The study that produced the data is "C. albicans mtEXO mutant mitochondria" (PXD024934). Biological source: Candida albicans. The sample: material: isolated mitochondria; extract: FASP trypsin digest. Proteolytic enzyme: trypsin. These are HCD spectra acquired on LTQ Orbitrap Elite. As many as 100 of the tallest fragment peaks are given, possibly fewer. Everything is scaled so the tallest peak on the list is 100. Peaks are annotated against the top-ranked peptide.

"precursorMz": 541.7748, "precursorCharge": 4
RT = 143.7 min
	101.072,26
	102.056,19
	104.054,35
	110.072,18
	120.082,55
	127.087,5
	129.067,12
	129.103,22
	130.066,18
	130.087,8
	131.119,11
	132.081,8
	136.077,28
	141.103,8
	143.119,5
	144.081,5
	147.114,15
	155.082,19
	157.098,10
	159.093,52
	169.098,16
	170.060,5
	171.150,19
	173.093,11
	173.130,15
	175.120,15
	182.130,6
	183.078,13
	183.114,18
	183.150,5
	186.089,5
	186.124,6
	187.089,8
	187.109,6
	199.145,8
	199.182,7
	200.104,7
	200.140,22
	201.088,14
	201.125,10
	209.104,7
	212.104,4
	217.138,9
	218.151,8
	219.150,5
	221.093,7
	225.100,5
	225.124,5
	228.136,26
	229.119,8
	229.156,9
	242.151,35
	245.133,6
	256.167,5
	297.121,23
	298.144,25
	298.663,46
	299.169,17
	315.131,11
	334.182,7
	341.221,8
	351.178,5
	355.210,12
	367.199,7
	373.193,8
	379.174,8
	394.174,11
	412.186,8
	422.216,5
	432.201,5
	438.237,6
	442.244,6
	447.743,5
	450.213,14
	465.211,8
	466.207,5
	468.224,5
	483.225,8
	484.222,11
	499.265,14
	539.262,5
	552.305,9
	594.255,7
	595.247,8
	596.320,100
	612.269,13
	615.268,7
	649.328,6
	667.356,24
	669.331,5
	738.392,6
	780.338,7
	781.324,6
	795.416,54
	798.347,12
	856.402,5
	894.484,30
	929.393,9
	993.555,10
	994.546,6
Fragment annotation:
147.114: y1
218.151: y2
355.210: y3
442.244: y4
499.265: y5
596.320: y6
298.663: y6^2
667.356: y7
334.182: y7^2
738.392: y8
795.416: y9
894.484: y10
447.743: y10^2
993.555: y11
201.088: b2
315.131: b3
412.186: b4
483.225: b5
612.269: b6
798.347: b7
929.393: b8
129.103: y1-H2O
130.087: y1-NH3
200.140: y2-H2O
201.125: y2-NH3
552.305: y12-H2O^2
183.078: b2-H2O
297.121: b3-H2O
394.174: b4-H2O
465.211: b5-H2O
594.255: b6-H2O
780.338: b7-H2O
781.324: b7-NH3
102.056: a1
173.093: a2
127.087: int PG-CO
129.067: int GA
141.103: int PA-CO
155.082: int PG
157.098: int VG
169.098: int PA
171.150: int VV-CO
186.089: int AN
199.145: int VV
200.104: int GAA
209.104: int HA
212.104: int NP
217.138: int ML-CO
225.100: int SH
228.136: int QV
242.151: int LQ
245.133: int ML
256.167: int VVG
298.144: int PAE
341.221: int LQV
373.193: int MLQ
379.174: int PGSH
450.213: int PGSHA
484.222: int PAEW
101.072: Imm-Q
104.054: Imm-M
110.072: Imm-H
159.093: Imm-W
Sequences that fit:
* EANPAEWMLQVVGAAPGSHAK via the M+1 peak, 80%
* EANPAEWMLEVVGAAPGSHAK, 10%
The evidence is split between these peptides.